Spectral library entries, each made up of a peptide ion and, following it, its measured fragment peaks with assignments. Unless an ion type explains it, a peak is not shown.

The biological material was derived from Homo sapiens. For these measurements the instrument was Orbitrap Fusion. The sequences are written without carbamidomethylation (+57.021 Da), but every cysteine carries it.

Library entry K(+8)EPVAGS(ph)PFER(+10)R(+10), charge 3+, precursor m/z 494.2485
169.1332 (183) [internal-PV-CO],
176.1217 (47) [y(2)++],
185.1270 (101) [y(1)],
197.1282 (70) [internal-PV],
248.1476 (201) [b(2)-H2O],
266.1585 (63) [b(2)],
268.1654 (26) [internal-PVA],
325.1871 (11) [internal-PVAG],
333.2218 (17) [y(2)-H2O],
351.2364 (77) [y(2)],
362.7037 (223) [y(5)++],
397.2140 (29) [y(6)-H3PO4++],
405.8642 (24) [y(10)+++],
406.1987 (30) [y(10)+++ M+1],
425.7253 (72) [y(7)-H3PO4++],
461.2437 (245) [y(8)-H3PO4++],
461.5896 (24) [p-H3PO4+++],
461.9238 (33) [p-H3PO4+++ M+1],
462.2529 (43) [p-H3PO4+++ M+2],
510.2316 (23) [y(8)++],
510.7779 (160) [y(9)-H3PO4++],
540.2792 (12) [internal-PFER(+10)],
559.3043 (999) [y(10)-H3PO4++],
608.2932 (52) [y(10)++],
623.8256 (87) [y(11)-H3PO4++],
624.3267 (99) [y(11)-H3PO4++ M+1],
724.3986 (42) [y(5)],
850.4402 (27) [y(7)-H3PO4],
921.4768 (59) [y(8)-H3PO4]
Reliability: 99%

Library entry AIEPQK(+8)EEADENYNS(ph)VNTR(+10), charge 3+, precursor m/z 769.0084
136.0735 (251) [immonium Y],
157.1313 (999) [a(2)],
185.1256 (546) [b(2)],
226.1158 (141) [internal-PQ],
243.1322 (54) [internal-IE],
250.1164 (54) [internal-NY-CO],
278.1117 (45) [internal-NY],
286.1710 (104) [y(2)],
314.1665 (81) [b(3)],
362.2222 (125) [internal-PQK(+8)],
383.1905 (35) [y(3)-NH3],
400.2117 (290) [y(3)],
472.1968 (60) [y(7)++],
491.2647 (61) [internal-EPQK(+8)],
499.2788 (210) [y(4)],
568.2993 (209) [y(5)-H3PO4],
620.3075 (67) [internal-PQK(+8)EE],
666.2730 (86) [y(5)],
682.3387 (593) [y(6)-H3PO4],
691.3341 (79) [internal-PQK(+8)EEA],
780.3093 (105) [y(6)],
845.3992 (199) [y(7)-H3PO4],
933.4595 (68) [b(8)],
943.3757 (124) [y(7)],
947.4182 (130) [y(16)-H3PO4++],
959.4355 (154) [y(8)-H3PO4],
1057.4032 (57) [y(8)],
1088.4728 (53) [y(9)-H3PO4],
1119.5106 (87) [b(10)],
1169.4453 (48) [y(9)-NH3],
1203.5018 (58) [y(10)-H3PO4],
1274.5541 (37) [y(11)-H3PO4],
1362.6202 (49) [b(12)],
1403.5763 (45) [y(12)-H3PO4]
Reliability: 99%